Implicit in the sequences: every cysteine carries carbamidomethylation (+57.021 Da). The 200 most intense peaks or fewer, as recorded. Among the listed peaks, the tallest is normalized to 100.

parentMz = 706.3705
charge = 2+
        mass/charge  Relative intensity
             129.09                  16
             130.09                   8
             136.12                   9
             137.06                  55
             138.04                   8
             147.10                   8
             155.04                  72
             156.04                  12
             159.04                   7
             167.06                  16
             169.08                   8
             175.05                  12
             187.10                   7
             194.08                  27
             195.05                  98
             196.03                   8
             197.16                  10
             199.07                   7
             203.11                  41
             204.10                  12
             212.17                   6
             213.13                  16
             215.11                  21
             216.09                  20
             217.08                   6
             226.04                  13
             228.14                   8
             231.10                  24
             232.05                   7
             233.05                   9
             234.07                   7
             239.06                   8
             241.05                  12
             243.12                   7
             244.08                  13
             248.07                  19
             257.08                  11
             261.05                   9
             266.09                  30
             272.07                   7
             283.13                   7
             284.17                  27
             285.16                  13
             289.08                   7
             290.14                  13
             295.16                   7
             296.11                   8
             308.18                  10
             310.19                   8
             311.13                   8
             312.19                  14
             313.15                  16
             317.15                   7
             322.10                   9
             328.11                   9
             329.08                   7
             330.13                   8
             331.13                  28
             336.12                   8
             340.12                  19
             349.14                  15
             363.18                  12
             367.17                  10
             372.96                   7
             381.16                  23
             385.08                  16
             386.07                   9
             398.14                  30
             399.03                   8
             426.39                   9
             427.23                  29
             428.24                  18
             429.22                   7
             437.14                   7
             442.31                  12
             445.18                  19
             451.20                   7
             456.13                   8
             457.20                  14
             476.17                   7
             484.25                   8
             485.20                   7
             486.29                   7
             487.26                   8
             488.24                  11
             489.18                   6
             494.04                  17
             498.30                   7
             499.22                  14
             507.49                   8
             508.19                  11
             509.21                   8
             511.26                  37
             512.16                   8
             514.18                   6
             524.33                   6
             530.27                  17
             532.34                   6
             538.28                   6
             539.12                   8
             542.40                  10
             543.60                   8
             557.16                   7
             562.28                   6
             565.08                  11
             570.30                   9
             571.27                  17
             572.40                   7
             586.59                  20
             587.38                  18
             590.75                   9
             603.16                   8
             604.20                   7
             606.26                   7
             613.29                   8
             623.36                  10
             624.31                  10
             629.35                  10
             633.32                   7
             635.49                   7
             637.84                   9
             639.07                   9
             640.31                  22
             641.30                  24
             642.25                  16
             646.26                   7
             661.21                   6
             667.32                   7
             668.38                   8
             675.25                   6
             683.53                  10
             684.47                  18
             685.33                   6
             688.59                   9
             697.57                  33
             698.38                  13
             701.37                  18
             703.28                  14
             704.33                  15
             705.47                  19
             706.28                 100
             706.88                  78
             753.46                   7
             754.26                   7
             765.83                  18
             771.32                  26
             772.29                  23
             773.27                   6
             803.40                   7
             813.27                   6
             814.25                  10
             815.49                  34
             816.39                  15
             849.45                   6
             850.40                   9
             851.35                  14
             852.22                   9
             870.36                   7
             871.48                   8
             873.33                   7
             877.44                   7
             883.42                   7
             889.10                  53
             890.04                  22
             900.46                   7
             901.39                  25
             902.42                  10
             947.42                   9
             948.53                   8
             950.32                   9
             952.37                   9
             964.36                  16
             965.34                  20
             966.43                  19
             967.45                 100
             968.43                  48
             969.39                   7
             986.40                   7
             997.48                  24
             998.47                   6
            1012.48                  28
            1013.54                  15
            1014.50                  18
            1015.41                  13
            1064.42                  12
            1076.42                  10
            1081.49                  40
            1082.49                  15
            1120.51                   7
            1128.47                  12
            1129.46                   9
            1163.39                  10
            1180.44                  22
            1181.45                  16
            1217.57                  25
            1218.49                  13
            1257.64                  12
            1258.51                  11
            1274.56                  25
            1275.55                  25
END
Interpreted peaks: 155.04: y1 | 284.17: y2 | 398.14: y3 | 511.26: y4 | 640.31: y5 | 771.32: y6 | 870.36: y7 | 967.45: y8 | 484.25: y8++ | 1081.49: y9 | 1217.57: y10 | 1274.56: y11 | 195.05: b2 | 331.13: b3 | 445.18: b4 | 641.30: b6 | 901.39: b8 | 1014.50: b9 | 1128.47: b10 | 137.06: y1-H2O | 266.09: y2-H2O | 381.16: y3-NH3 | 1064.42: y9-NH3 | 313.15: b3-H2O | 427.23: b4-H2O | 524.33: b5-H2O | 624.31: b6-NH3 | 883.42: b8-H2O | 997.48: b9-NH3 | 167.06: a2 | 514.18: a5 | 613.29: a6 | 1257.64: b11 or y11-NH3 | 697.57: prec-H2O++ | 399.03: y3 isotope | 512.16: y4 isotope | 902.42: b8 isotope | 968.43: y8 isotope | 998.47: b9-NH3 isotope | 1015.41: b9 isotope | 1082.49: y9 isotope | 1129.46: b10 isotope | 1218.49: y10 isotope
Sequence: HGK(+8)NPVMELNEK(+8)
Confidence: 0.99
Modifications: a heavy SILAC label on K3 and a heavy SILAC label on K12; Elemental formula: C47[13C]12H98N14[15N]4O19S; Bonds covered: 11 of 11; Organism: Homo sapiens; Precursor neutral mass: 1410.726 Da; Order not shown by the fragments: none

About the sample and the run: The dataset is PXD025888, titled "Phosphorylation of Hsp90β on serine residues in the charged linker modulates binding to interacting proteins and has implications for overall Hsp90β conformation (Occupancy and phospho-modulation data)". Sampled organism(s): Homo sapiens. Measurements were performed with Orbitrap Fusion as the instrument. Fragment masses are of low resolution, good to about 0.5 m/z.